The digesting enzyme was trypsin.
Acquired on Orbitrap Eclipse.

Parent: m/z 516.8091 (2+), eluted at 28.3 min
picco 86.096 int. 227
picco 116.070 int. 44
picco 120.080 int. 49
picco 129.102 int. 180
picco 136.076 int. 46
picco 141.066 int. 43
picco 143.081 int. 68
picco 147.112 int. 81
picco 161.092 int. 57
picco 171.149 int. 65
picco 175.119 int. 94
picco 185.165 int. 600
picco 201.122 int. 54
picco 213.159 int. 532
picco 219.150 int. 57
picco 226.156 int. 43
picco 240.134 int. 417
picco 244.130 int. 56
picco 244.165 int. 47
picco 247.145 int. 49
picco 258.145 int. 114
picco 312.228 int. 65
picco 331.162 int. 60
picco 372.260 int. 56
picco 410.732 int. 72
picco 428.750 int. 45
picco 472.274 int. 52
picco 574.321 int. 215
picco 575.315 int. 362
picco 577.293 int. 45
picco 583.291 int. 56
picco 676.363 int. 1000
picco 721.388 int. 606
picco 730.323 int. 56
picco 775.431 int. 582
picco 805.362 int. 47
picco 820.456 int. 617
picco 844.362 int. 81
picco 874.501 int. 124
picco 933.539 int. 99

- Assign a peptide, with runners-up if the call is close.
  VLVFSDKPK
Est. probability: 99%
Other possibilities: none

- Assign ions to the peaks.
  147.112 y1, 244.165 y2, 372.260 y3, 574.321 y5, 721.388 y6, 820.456 y7, 410.732 y7++, 933.539 y8, 213.159 b2, 312.228 b3, 129.102 y1-H2O, 226.156 y2-H2O, 185.165 a2, 219.150 internal VF-CO, 244.130 internal DK, 247.145 internal VF, 331.162 internal SDK, 86.096 imm. L/I, 120.080 imm. F

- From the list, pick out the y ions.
  y1, y2, y3, y5, y6, y7 and y8.